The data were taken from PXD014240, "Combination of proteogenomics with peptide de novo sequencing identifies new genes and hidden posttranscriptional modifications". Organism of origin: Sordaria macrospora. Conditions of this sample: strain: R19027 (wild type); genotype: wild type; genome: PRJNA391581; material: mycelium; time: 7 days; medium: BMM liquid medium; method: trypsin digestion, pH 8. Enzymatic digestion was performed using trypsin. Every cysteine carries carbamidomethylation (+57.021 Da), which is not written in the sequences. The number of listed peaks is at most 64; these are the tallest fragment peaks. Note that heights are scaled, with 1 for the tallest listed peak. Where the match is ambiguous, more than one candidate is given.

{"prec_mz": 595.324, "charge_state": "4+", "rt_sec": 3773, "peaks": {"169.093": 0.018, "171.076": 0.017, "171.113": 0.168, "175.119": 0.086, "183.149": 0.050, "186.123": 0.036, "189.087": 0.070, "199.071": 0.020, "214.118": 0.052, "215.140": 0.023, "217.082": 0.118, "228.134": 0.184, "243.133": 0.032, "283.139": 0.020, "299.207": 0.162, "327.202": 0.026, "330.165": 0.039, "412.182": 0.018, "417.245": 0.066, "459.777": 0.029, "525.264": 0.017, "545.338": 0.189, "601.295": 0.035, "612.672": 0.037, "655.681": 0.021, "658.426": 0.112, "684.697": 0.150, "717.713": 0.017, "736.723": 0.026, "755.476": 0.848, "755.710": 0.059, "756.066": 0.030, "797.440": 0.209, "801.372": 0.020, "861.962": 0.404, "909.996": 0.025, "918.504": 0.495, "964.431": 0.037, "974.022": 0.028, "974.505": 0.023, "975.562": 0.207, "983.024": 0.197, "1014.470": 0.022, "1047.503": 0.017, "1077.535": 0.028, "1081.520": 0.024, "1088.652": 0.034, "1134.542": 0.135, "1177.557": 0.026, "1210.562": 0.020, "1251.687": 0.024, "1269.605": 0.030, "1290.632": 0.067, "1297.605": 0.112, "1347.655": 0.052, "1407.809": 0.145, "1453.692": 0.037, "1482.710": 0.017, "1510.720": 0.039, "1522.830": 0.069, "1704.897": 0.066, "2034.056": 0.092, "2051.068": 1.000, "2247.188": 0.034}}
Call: LGGVSELEADRYLGYPIKLER [99%]
Modified residues: none | Chemical formula: C107H172N28O33 | Calculated monoisotopic mass: 2377.2642 Da | Explained intensity: 70% | Bond coverage: 17 of 20 | Protein's organism: Sordaria macrospora | Observed mass: 2377.267 Da
Ions assigned: 171.113 b2 | 175.119 y1 | 189.087 internal-SE-CO | 199.071 internal-SE-H2O | 214.118 internal-GGV | 215.140 internal-EL-CO | 217.082 internal-SE | 228.134 b3 | 243.133 internal-EL | 299.207 a4 | 327.202 b4 | 330.165 internal-SEL | 417.245 y3 | 459.777 y7^2 | 525.264 b6-H2O | 545.338 y4 | 612.672 y15^3 | 655.681 y16^3 | 658.426 y5 | 684.697 y17^3 | 717.713 y18^3 | 736.723 y19^3 | 755.476 y6 | 797.440 y13^2 | 861.962 y14^2 | 909.996 y15-NH3^2 | 918.504 y15^2 | 974.022 y16-H2O^2 | 974.505 y16-NH3^2 | 975.562 y8 | 983.024 y16^2 | 1088.652 y9 | 1290.632 b12 | 1407.809 y11 | 1522.830 y12 | 1704.897 y14-H2O | 2034.056 y17-H2O | 2247.188 y20-H2O